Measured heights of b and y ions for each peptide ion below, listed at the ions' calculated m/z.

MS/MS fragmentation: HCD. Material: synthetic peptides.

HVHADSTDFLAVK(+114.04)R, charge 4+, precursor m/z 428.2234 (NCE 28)
(432.186,100) = b8^2+;(587.362,68) = y4;(516.325,34) = y3;(863.364,33) = b8;(505.720,27) = b9^2+;(417.257,21) = y2;(1010.433,8) = b9;(175.119,6) = y1
(294.185,5) = y4^2+;(562.262,5) = b10^2+;(700.446,5) = y5;(280.632,4) = b5^2+;(258.666,3) = y3^2+;(324.148,3) = b6^2+;(560.258,3) = b5;(374.194,2) = b3
(374.672,2) = b7^2+;(237.135,1) = b2;(445.231,1) = b4;(597.781,1) = b11^2+;(647.290,1) = b6

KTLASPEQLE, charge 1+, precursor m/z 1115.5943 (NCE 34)
(615.298,100) = y5;(501.303,46) = b5;(968.541,38) = b9;(702.330,29) = y6;(855.457,25) = b8;(727.398,22) = b7;(389.203,18) = y3;(414.271,13) = b4
(148.060,10) = y1;(230.150,6) = b2;(261.145,6) = y2;(343.234,5) = b3;(987.499,5) = y9;(773.368,4) = y7;(518.246,3) = y4;(598.356,3) = b6
(886.452,3) = y8

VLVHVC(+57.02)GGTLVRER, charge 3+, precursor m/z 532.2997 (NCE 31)
(642.336,100) = y11^2+;(573.806,90) = y10^2+;(691.870,74) = y12^2+;(524.272,58) = y9^2+;(213.160,43) = b2;(462.242,12) = b9^2+;(449.287,9) = b4;(748.412,9) = y13^2+
(175.119,8) = y1;(444.257,6) = y8^2+;(548.355,4) = b5;(312.228,3) = b3;(1047.536,1) = y9

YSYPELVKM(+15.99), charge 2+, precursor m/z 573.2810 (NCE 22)
(732.396,100) = y6;(448.233,49) = y7^2+;(895.459,22) = y7;(251.103,19) = b2;(366.702,18) = y6^2+;(294.148,15) = y2;(982.491,11) = y8;(166.053,7) = y1
(414.166,7) = b3;(393.217,5) = y3;(852.414,5) = b7;(635.343,4) = y5;(506.301,3) = y4;(753.345,2) = b6;(980.509,2) = b8

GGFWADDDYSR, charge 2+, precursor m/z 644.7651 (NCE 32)
(841.332,100) = y7;(770.295,55) = y6;(1027.412,31) = y8;(655.268,28) = y5;(425.214,27) = y3;(540.241,21) = y4;(262.119,11) = b3;(448.198,11) = b4
(175.119,8) = y1;(262.151,7) = y2;(519.235,6) = b5;(514.209,3) = y8^2+

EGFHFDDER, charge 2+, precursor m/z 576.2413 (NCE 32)
(304.162,100) = y2;(681.284,52) = y5;(409.675,49) = y6^2+;(534.215,18) = y4;(175.119,17) = y1;(818.343,15) = y6;(419.188,11) = y3;(511.720,10) = y8^2+
(848.321,10) = b7;(471.199,9) = b4;(483.209,7) = y7^2+;(187.071,5) = b2;(618.267,3) = b5;(733.294,2) = b6;(965.411,1) = y7;(977.364,1) = b8

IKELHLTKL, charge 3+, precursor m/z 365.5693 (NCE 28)
(491.308,100) = y8^2+;(260.197,27) = y2;(418.255,27) = b7^2+;(621.372,23) = b5;(361.245,21) = y3;(611.388,21) = y5;(427.261,20) = y7^2+;(132.102,19) = y1
(474.329,19) = y4;(306.197,18) = y5^2+;(482.303,14) = b8^2+;(853.514,13) = y7;(724.472,12) = y6;(371.229,11) = b3;(362.739,8) = y6^2+;(242.186,5) = b2
(311.190,5) = b5^2+;(835.504,5) = b7;(367.732,1) = b6^2+;(484.313,1) = b4;(734.456,1) = b6

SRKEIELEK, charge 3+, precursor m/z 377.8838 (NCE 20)
(372.206,100) = b6^2+;(493.269,68) = b8^2+;(518.282,61) = y4;(147.113,45) = y1;(389.239,40) = y3;(307.685,37) = b5^2+;(428.748,31) = b7^2+;(501.278,30) = b4
(251.143,22) = b4^2+;(631.366,19) = y5;(743.405,16) = b6;(276.155,12) = y2;(316.187,9) = y5^2+;(614.362,8) = b5;(244.140,5) = b2;(444.755,4) = y7^2+
(856.489,3) = b7;(760.409,2) = y6;(186.621,1) = b3^2+;(259.645,1) = y4^2+

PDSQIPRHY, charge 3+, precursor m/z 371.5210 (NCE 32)
(572.294,100) = y4;(685.378,16) = y5;(428.178,14) = b4;(182.081,13) = y1;(213.087,12) = b2;(319.140,10) = y2;(300.119,7) = b3;(286.651,6) = y4^2+
(475.241,6) = y3;(508.251,5) = y8^2+;(450.738,4) = y7^2+;(813.437,4) = y6;(397.711,3) = b7^2+;(343.193,2) = y5^2+;(794.416,2) = b7;(466.241,1) = b8^2+
(541.262,1) = b5

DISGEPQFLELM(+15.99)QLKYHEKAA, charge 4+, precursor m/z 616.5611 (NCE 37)
(229.118,100) = b2;(289.187,74) = y3;(846.447,43) = y7;(868.956,43) = y14^2+;(654.677,42) = y16^3+;(718.352,40) = y6;(555.289,39) = y5;(738.879,35) = y12^2+
(418.230,31) = y4;(674.358,27) = y11^2+;(795.421,27) = y13^2+;(981.511,23) = y16^2+;(502.214,21) = b5;(161.092,16) = y2;(617.816,16) = y10^2+;(959.531,16) = y8
(316.150,15) = b3;(932.985,12) = y15^2+;(1087.589,12) = y9;(727.326,9) = b7

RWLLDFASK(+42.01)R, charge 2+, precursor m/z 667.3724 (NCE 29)
(650.362,100) = y5;(684.383,99) = b5;(1177.636,27) = y9;(175.119,22) = y1;(1159.626,15) = b9;(902.488,14) = b7;(765.389,8) = y6;(989.520,8) = b8
(569.356,7) = b4;(991.557,7) = y8;(831.451,6) = b6;(878.473,6) = y7;(456.272,4) = b3;(503.294,3) = y4;(345.224,2) = y2;(432.257,2) = y3
(343.188,1) = b2

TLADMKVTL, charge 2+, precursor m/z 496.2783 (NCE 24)
(777.417,100) = y7;(215.139,53) = b2;(706.380,17) = y6;(591.353,10) = y5;(759.407,10) = b7;(132.102,7) = y1;(233.150,7) = y2;(286.176,7) = b3
(860.455,7) = b8;(445.754,4) = y8^2+;(401.203,3) = b4;(460.313,3) = y4;(430.731,2) = b8^2+;(890.502,2) = y8;(660.339,1) = b6

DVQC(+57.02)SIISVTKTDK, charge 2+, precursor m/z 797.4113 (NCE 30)
(778.430,100) = y7;(891.515,79) = y8;(1251.661,78) = y11;(343.161,64) = b3;(1091.631,52) = y10;(690.364,49) = y12^2+;(592.330,43) = y5;(147.113,39) = y1
(1004.599,39) = y9;(215.103,32) = b2;(363.187,29) = y3;(503.192,17) = b4;(739.898,15) = y13^2+;(703.308,12) = b6;(691.398,11) = y6

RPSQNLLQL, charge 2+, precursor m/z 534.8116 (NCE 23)
(809.463,100) = b7;(696.379,59) = b6;(469.264,56) = b8^2+;(260.160,38) = y2;(405.235,36) = b7^2+;(348.693,34) = b6^2+;(937.521,19) = b8;(583.295,11) = b5
(132.102,10) = y1;(373.245,6) = y3;(254.161,4) = b2;(292.151,3) = b5^2+